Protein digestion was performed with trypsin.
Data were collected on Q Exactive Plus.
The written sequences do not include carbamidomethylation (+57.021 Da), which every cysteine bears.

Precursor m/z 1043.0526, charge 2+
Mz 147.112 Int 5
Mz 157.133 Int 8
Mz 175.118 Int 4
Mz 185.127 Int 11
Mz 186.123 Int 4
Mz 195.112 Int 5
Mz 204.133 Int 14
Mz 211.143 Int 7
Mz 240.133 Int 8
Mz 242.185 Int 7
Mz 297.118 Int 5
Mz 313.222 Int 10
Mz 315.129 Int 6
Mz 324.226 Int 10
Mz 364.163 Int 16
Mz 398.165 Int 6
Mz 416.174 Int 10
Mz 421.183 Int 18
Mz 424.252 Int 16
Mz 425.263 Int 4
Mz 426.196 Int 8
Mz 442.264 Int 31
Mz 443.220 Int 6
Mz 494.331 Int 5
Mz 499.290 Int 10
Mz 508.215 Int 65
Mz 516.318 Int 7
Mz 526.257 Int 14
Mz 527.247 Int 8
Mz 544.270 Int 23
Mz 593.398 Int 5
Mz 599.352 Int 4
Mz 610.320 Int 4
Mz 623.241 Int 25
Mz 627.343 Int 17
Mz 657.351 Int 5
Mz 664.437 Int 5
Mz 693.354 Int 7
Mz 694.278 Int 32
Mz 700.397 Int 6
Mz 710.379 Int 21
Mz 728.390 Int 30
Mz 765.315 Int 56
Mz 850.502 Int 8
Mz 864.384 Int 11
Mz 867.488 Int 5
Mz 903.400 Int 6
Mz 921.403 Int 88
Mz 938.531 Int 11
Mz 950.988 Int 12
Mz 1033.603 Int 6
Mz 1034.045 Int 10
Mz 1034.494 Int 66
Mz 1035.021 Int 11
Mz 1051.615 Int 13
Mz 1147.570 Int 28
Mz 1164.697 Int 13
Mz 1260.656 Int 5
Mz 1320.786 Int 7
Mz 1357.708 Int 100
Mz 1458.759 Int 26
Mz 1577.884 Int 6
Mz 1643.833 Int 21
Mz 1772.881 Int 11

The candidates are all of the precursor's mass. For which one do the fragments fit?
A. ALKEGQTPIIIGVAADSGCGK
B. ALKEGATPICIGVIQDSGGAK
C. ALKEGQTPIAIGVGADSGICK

Answer: A

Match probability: 99%
Peaks accounted for: 147.112 is y1 | 157.133 is a2 | 185.127 is b2 | 186.123 is y2-H2O | 204.133 is y2 | 211.143 is int PI | 242.185 is int LK | 297.118 is int EGQ-H2O | 313.222 is b3 | 315.129 is int EGQ | 324.226 is int PII | 364.163 is y3 | 416.174 is int EGQT | 421.183 is y4 | 424.252 is b4-H2O | 442.264 is b4 | 443.220 is int KEGQ | 494.331 is int PIIIG | 499.290 is b5 | 508.215 is y5 | 593.398 is int PIIIGV | 599.352 is a6 | 610.320 is b6-NH3 | 623.241 is y6 | 627.343 is b6 | 694.278 is y7 | 700.397 is a7 | 710.379 is b7-H2O | 728.390 is b7 | 765.315 is y8 | 864.384 is y9 | 903.400 is y10-H2O | 921.403 is y10 | 938.531 is b9 | 950.988 is y19++ | 1033.603 is b10-H2O | 1034.045 is precursor-H2O++ | 1034.494 is y11 | 1051.615 is b10 | 1147.570 is y12 | 1164.697 is b11 | 1260.656 is y13 | 1320.786 is b13 | 1357.708 is y14 | 1458.759 is y15 | 1577.884 is b16 | 1643.833 is y17 | 1772.881 is y18